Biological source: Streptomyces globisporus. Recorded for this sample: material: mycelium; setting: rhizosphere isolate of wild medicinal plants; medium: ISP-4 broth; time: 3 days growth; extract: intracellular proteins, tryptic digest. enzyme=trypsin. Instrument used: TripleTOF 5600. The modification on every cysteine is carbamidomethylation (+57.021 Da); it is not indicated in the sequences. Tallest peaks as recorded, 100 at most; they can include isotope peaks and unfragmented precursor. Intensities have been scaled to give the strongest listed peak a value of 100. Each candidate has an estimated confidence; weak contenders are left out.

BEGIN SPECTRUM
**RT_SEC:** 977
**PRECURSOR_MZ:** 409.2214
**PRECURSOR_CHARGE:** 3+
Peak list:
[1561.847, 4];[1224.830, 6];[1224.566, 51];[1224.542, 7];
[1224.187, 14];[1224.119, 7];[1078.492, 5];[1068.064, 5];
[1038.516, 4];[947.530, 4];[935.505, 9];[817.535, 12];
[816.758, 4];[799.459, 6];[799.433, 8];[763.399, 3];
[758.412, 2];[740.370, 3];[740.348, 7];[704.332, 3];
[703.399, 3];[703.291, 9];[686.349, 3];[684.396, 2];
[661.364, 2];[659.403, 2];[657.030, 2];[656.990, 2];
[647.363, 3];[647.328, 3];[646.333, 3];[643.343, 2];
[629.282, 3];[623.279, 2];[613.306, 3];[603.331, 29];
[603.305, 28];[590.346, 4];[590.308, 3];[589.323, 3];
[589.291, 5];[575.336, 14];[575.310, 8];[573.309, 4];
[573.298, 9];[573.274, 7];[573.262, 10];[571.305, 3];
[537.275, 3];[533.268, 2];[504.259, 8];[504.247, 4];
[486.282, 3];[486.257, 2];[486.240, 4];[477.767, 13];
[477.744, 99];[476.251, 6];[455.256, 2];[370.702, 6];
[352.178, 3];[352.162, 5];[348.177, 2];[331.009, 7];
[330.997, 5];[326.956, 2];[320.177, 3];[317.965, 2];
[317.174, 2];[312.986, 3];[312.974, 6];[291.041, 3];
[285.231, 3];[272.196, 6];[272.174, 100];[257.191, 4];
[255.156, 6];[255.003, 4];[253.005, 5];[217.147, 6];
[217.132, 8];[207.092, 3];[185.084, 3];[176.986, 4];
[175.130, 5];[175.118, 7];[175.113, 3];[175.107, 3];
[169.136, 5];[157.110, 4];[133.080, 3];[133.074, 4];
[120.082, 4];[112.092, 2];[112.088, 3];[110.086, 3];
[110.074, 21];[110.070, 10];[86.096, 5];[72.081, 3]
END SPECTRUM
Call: RYPSVHVDPR
ID confidence: 0.90
Mass error: +4.9 ppm; Bonds covered: 6 of 9; Observed mass: 1224.642 Da
Labelled peaks: 272.17 [y2] | 477.74 [b8++] | 603.33 [b5] | 575.34 [a5] | 110.07 [imm H] | 504.26 [b4] | 175.12 [y1] | 370.70 [b6++] | 352.16 [int(HVD)] | 157.11 [y1-H2O] | 486.24 [b4-H2O] | 740.37 [b6] | 112.09 [imm R-NH3] | 320.18 [b2] | 72.08 [imm V]